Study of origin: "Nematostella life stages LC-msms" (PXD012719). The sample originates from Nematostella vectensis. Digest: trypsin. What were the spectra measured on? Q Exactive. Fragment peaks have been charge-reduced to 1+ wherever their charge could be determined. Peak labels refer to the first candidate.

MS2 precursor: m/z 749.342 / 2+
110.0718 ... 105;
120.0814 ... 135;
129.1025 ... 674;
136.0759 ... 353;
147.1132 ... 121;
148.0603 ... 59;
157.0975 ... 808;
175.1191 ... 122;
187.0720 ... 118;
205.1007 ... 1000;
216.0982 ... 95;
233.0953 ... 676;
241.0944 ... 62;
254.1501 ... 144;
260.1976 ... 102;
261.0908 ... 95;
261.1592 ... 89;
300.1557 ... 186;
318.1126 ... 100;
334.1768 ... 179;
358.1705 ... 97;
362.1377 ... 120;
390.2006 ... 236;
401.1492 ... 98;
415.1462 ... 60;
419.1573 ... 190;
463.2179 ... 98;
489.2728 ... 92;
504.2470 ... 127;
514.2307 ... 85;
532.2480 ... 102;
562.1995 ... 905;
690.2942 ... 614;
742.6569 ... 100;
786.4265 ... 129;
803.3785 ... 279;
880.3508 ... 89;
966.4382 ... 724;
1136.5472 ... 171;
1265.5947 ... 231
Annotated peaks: 148.0603 is y1 +E | 562.1995 is y5 | 690.2942 is y6 +K | 803.3785 is y7 +I | 966.4382 is y8 +Y | 1136.5472 is y10 +GI | 1265.5947 is y11 +E | 233.0953 is b2 +TM | 362.1377 is b3 +E | 419.1573 is b4 +G | 532.2480 is b5 +I | 401.1492 is b4-H2O | 514.2307 is b5-H2O | 205.1007 is a2 | 504.2470 is a5 | 187.0720 is int(EG) | 261.0908 is int(ME) | 300.1557 is int(EGI) | 318.1126 is int(MEG) | 334.1768 is int(GIY) | 415.1462 is int(PDSD) | 463.2179 is int(EGIY) | 136.0759 is immonium Y
Candidate sequences: {"TMEGIYIKPDSDE": "99%"}
Monoisotopic mass: 1496.6705 Da
Intensity explained: 67%
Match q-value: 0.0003
Residues the ladder does not order: T1-M2, P9-D12